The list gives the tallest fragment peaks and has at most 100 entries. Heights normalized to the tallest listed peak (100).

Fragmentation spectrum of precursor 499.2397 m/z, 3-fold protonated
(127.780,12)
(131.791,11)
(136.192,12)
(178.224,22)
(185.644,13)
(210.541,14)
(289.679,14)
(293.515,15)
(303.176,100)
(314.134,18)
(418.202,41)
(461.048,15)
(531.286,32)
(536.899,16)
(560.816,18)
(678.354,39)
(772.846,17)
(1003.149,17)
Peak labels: y(2) = 303.176, y(3) = 418.202, y(4) = 531.286, y(5) = 678.354, internal PSE = 314.134
Best candidate: LDPSEFEFLDQR
Est. probability: 90%
Chemical formula: C67H98N16O23 | Matched intensity: 54% | Measured neutral mass: 1494.697 Da | Residues the ladder does not order: L1-E7, Q11-R12

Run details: The specimen is from Mycolicibacterium smegmatis. Conditions of this sample: material: cells; genotype: wild type (untagged); time: stationary phase (24 h); medium: Middlebrook 7H9 with 0.2% glycerol and 0.05% Tween 80; extract: anti-FLAG immunoprecipitation eluate. Protein cleavage by trypsin. These are HCD spectra acquired on Orbitrap Fusion Lumos.